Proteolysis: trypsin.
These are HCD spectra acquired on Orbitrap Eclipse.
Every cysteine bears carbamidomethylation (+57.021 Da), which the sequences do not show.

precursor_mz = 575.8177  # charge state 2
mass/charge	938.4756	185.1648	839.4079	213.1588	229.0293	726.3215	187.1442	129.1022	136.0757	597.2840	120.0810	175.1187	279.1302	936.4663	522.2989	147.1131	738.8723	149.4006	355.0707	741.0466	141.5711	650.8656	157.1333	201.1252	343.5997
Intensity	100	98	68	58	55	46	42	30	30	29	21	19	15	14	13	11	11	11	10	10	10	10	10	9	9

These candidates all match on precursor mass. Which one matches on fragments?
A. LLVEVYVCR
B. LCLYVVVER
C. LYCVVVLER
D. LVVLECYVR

The answer is D. Matching b and y ions: 2 for A, 1 for B, 1 for C and 6 for D.

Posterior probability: 99%
Labelled peaks:
immonium Y	136.0757
y1	175.1187
a2	185.1648
b2	213.1588
y4	597.2840
y5	726.3215
y6	839.4079
y7	938.4756